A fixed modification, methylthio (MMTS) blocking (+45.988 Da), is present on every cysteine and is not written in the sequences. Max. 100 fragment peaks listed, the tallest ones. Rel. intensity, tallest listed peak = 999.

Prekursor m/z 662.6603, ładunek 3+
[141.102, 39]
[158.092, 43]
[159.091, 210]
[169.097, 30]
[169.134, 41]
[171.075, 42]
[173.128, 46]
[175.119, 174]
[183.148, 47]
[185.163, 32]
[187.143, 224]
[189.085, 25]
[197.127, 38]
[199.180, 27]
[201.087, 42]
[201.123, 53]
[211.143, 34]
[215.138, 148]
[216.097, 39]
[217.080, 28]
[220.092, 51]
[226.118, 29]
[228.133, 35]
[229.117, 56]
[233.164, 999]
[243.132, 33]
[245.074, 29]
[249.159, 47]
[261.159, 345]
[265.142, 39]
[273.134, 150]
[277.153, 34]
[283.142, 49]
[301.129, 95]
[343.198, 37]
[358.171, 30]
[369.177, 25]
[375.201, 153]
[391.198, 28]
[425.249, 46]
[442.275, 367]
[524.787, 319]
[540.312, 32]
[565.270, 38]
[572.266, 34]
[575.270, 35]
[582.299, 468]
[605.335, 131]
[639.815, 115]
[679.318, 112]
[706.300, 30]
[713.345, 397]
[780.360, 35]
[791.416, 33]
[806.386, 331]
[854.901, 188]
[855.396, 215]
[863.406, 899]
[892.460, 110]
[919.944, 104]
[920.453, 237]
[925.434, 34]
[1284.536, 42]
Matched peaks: y1-NH3 (158.092) | Imm-W (159.091) | y1 (175.119) | int PL-CO (183.148) | int PL (211.143) | int LN (228.133) | a2 (233.164) | b2 (261.159) | int NW-CO (273.134) | int NW (301.129) | b3-NH3 (358.171) | b3 (375.201) | y4-NH3 (425.249) | y4 (442.275) | y8²⁺ (524.787) | y9²⁺ (582.299) | y5 (605.335) | y10²⁺ (639.815) | y11²⁺ (713.345) | y6 (791.416) | y12²⁺ (806.386) | y13-NH3²⁺ (854.901) | y13-NH3²⁺+i (855.396) | y13²⁺ (863.406) | y7 (892.460) | y14²⁺ (919.944)
Top hit: FLNWFDDRTWYPLGR
How sure: 99%
Lower-ranked matches: none in contention
Precursor mass error: +0.3 ppm
Share of listed intensity explained: 76%
Bonds covered: 12 of 14
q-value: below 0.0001
Organism: Saccharomyces cerevisiae
Measured neutral mass: 1984.959 Da
Residues whose order the peaks leave open: P12-G14

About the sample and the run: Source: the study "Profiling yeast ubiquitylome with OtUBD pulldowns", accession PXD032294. The sample originates from Saccharomyces cerevisiae. Sample details: material: whole cell lysate, affinity pulldown eluate; medium: YPD; time: mid-exponential phase. The proteins had been digested by trypsin. Acquisition was done on Q Exactive.